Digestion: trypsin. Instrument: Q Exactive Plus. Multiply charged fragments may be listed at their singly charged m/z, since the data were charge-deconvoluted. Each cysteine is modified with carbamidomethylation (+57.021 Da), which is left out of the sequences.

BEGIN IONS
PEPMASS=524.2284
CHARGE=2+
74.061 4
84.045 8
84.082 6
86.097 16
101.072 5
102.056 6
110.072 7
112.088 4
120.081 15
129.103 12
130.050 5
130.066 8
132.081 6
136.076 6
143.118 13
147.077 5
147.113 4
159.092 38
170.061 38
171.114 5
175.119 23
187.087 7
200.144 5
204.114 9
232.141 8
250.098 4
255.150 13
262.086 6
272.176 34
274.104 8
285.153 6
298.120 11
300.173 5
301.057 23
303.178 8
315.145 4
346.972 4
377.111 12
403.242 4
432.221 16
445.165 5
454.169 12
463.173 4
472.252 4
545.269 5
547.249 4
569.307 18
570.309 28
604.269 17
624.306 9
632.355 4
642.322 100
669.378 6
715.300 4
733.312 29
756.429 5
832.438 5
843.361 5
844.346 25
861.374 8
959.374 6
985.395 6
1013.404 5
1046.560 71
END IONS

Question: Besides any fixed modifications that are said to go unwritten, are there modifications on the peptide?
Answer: Yes. Modification list: deamidation on N5.

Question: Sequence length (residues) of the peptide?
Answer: 8 residues in total.

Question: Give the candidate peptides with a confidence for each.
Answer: WQEGN[+0.9840]EQR
Confidence: firm, 99%

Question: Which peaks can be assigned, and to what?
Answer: immonium E-18 = 84.045, immonium Q = 101.072, immonium E = 102.056, immonium R-17 = 112.088, immonium W = 159.092, y1 = 175.119, b2-17 = 298.120, y2 = 303.178, b2 = 315.145, y3 = 432.221, y4 = 547.249, y5 = 604.269, y6-18 = 715.300, y6 = 733.312, y7-18 = 843.361, y7-17 = 844.346, y7 = 861.374

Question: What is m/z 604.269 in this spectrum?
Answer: The ion y5 accounts for m/z 604.269: the last 5 residues (GNEQR), charge 1+.

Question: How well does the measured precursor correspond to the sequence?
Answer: Calc. m/z 524.2281, error +0.5 ppm.

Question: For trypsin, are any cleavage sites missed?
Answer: Zero missed sites.

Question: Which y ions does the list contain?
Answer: y1, y2, y3, y4, y5, y6 and y7.